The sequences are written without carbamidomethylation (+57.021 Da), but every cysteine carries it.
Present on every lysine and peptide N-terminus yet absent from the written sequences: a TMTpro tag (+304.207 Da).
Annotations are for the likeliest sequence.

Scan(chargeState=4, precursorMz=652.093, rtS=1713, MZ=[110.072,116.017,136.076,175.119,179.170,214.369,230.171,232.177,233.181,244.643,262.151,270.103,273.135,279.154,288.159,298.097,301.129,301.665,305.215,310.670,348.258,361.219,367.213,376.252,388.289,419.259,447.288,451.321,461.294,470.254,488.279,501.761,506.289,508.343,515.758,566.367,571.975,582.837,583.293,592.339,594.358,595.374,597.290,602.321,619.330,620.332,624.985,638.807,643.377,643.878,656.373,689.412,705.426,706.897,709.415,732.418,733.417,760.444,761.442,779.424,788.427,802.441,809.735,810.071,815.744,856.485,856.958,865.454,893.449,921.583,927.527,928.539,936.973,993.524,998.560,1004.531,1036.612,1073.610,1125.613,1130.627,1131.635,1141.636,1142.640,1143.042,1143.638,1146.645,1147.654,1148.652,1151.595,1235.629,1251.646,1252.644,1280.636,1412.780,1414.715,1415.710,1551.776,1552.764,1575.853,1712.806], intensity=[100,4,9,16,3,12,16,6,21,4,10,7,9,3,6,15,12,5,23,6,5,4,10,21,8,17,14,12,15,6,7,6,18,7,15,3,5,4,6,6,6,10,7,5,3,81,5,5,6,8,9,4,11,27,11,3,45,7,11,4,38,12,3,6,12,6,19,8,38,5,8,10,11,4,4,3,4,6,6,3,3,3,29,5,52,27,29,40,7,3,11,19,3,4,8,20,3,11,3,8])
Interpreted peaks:
110.072 → immonium H
136.076 → immonium Y
175.119 → y(1)
262.151 → y(2)
270.103 → CH-CO internal
273.135 → HY-CO internal
298.097 → CH internal
301.129 → HY internal
305.215 → tag ion
361.219 → y(3)
419.259 → b(1)
461.294 → y(5)++
488.279 → b(2)-H2O
506.289 → b(2)
515.758 → b(6)++
582.837 → y(7)++
592.339 → a(3)
597.290 → b(7)++
602.321 → b(3)-H2O
620.332 → b(3)
624.985 → y(12)+++
638.807 → b(8)-H2O++
656.373 → y(8)++
705.426 → a(4)
706.897 → y(9)++
733.417 → b(4)
779.424 → y(10)-H2O++
788.427 → y(10)++
856.958 → y(11)++
865.454 → a(5)
893.449 → b(5)
921.583 → y(5)
936.973 → y(12)++
993.524 → y(13)++
1036.612 → y(6)
1412.780 → y(9)
1575.853 → y(10)
ID: NSNICHYTFQDKQVSR - 99%
Modified residues: only the fixed ones; Chemical formula: C100[13C]14H179N29[15N]4O34S; Bond coverage: 14 of 15; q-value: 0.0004; Protein's organism: Homo sapiens; Observed mass: 2604.343 Da; Order not shown by the fragments: K12-Q13
Likely interfering peptide: AAFNSGK (2+), giving b(2) 447.288, y(1) 451.321, y(2) 508.343, b(3) 594.358, y(3) 595.374, y(4) 709.415, y(5) 856.485, y(6) 927.527

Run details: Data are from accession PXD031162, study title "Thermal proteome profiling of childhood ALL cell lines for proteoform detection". Species sampled: Homo sapiens. The sample was digested using trypsin. Acquisition: HCD on Q Exactive HF.